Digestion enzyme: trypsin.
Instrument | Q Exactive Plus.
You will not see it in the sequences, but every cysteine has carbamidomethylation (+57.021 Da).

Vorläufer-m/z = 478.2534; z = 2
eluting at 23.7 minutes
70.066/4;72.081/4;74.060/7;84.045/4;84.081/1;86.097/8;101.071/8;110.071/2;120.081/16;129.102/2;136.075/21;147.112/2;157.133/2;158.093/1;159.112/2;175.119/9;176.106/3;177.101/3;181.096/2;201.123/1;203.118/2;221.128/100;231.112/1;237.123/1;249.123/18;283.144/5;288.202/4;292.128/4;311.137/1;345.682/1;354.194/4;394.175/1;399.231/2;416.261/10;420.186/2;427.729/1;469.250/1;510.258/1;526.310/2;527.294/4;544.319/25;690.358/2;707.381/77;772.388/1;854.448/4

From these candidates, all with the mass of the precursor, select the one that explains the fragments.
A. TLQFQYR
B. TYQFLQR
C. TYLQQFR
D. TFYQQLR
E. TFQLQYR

Result: D, TFYQQLR.

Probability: 99%
Marked peaks:
  175.119 y1
  288.202 y2
  416.261 y3
  544.319 y4
  707.381 y5
  354.194 y5²⁺
  854.448 y6
  427.729 y6²⁺
  249.123 b2
  158.093 y1-NH3
  399.231 y3-NH3
  526.310 y4-H2O
  527.294 y4-NH3
  690.358 y5-NH3
  345.682 y5-NH3²⁺
  231.112 b2-H2O
  394.175 b3-H2O
  74.060 a1
  221.128 a2
  469.250 precursor-H2O²⁺
  283.144 internal FY-CO
  292.128 internal YQ
  311.137 internal FY
  420.186 internal YQQ
  84.045 immonium Q-NH3
  86.097 immonium L/I
  101.071 immonium Q
  120.081 immonium F
  136.075 immonium Y